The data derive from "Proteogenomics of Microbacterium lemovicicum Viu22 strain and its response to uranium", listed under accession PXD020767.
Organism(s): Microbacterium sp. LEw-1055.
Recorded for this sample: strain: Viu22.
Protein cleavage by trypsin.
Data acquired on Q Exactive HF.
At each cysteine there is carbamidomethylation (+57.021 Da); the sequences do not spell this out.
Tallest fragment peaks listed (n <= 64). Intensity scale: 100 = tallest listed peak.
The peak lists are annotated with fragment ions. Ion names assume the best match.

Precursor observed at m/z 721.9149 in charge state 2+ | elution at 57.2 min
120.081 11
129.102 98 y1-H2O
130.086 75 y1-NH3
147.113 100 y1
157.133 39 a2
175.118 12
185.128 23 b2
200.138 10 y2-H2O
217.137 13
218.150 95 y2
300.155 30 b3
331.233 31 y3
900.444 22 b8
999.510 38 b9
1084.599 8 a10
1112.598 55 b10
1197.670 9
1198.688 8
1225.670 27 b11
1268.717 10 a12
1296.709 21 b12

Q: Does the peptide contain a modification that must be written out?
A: None to report.

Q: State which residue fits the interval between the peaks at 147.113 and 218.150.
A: They sit 71.037 apart, and that matches alanine (A) (residue mass 71.037).

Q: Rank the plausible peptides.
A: LADLESRDVLLAK
P(correct): 99%